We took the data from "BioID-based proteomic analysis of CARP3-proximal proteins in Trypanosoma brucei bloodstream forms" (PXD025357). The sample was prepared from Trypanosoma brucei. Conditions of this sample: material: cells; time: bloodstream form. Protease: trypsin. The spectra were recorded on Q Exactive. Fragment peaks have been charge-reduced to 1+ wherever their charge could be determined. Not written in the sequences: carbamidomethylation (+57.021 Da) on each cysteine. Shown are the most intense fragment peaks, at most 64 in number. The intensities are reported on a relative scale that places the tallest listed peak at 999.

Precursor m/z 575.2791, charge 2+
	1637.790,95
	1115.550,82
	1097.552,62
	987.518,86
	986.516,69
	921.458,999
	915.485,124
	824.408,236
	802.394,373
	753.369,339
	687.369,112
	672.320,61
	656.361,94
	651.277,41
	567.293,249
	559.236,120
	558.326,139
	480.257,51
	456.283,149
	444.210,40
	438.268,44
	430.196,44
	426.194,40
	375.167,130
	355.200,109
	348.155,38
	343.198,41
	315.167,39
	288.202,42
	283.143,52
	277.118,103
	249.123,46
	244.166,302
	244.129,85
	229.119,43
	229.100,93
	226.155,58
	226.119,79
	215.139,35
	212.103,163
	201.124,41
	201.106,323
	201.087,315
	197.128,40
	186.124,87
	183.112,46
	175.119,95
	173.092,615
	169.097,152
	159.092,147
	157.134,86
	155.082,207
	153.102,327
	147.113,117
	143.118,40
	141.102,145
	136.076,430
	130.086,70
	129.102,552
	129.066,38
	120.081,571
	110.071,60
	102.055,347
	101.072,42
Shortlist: {"PMPAWSTFGR": "99%"}
Chemical formula: C53H76N14O13S; Mass error: -0.0 ppm; Intensity explained: 32%; Bond coverage: 6 of 9; Source protein: Translation initiation factor, putative (Tb05.26K5.1010, Q57ZT3); Residues: 197-206; Organism: Trypanosoma brucei; Residues the ladder does not order: P1-M2, T7-G9
Labelled peaks: 175.119 = y1, 480.257 = y4, 567.293 = y5, 753.369 = y6, 824.408 = y7, 921.458 = y8, 229.100 = b2, 201.106 = a2, 375.167 = int. WST, 120.081 = imm F, 159.092 = imm W